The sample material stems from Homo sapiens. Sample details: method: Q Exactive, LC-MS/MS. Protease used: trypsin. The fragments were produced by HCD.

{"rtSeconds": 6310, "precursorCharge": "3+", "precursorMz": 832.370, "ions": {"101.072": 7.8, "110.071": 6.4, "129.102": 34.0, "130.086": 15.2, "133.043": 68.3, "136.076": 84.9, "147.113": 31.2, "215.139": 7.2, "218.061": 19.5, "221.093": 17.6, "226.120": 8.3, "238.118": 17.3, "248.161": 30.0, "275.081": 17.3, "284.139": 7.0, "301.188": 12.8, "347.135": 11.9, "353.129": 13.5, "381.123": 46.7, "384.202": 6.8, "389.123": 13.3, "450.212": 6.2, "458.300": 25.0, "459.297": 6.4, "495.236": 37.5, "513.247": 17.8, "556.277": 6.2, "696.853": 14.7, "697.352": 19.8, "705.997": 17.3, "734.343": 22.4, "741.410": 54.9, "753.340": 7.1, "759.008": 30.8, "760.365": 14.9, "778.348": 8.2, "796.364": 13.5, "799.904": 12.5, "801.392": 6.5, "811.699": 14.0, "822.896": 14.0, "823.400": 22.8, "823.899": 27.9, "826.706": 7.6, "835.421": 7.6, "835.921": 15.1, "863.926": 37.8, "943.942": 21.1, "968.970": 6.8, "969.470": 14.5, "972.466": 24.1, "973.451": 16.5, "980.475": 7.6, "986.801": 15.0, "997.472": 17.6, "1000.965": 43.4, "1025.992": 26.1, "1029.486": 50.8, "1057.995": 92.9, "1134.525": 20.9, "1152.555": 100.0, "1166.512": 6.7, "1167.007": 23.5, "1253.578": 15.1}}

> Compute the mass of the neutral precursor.
Evaluating 3 × (m/z − 1.00728) gives 2494.088 Da.

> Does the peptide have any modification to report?
Yes; carbamidomethylation on C3, carbamidomethylation on C8, carbamidomethylation on C11 and oxidation on M14.

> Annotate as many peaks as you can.
y20^2+ = 1057.995, Y immonium = 136.076, C(cam) immonium = 133.043, y19^2+ = 1029.486, b3 = 381.123, y18^2+ = 1000.965, y15^2+ = 863.926, y1-18 = 129.102, y1 = 147.113, y21^3+ = 759.008, y2 = 248.161, y20-64^2+ = 1025.992, y4 = 458.300, y17^2+ = 972.466, y16^2+ = 943.942, y22-64^2+ = 1134.525, b2 = 221.093, GC(cam)G internal = 275.081, y1-17 = 130.086, y14^2+ isotope = 835.921, y18-64^2+ isotope = 969.470, a3 = 353.129, y13^2+ = 799.904, y14^2+ = 835.421, precursor-17^3+ = 826.706, y18-64^2+ = 968.970, y22^2+ = 1166.512

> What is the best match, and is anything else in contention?
- YGC(cam)GGGGC(cam)GAC(cam)TVM(ox)ISRYNPITK (almost certain, 99%)